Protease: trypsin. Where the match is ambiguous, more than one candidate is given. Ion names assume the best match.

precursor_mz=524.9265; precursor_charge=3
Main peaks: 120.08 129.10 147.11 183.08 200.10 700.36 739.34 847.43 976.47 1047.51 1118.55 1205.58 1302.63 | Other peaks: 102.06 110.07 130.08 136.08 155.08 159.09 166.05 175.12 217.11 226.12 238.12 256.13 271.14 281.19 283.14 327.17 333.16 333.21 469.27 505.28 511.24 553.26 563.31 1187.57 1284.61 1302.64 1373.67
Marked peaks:
* 333.21 = y3 +SVK
* 563.31 = y5 +TE
* 700.36 = y6 +H
* 847.43 = y7 +F
* 976.47 = y8 +E
* 1047.51 = y9 +A
* 1118.55 = y10 +A
* 1205.58 = y11 +S
* 1302.63 = y12 +P
* 1373.67 = y13 +A
* 200.10 = b2 +AQ
* 271.14 = b3 +A
* 1187.57 = y11-H2O
* 1284.61 = y12-H2O
* 238.12 = internal-APS-H2O
* 256.13 = internal-APS
* 327.17 = internal-APSA
* 102.06 = E immonium
* 110.07 = H immonium
* 120.08 = F immonium
Proposed sequence: AQAPSAAEFHTESVK (near certain, 99%)
Modified residues: none
Bonds covered: 10 of 14
Precursor neutral mass: 1571.758 Da
Specificity: one end was not made by the enzyme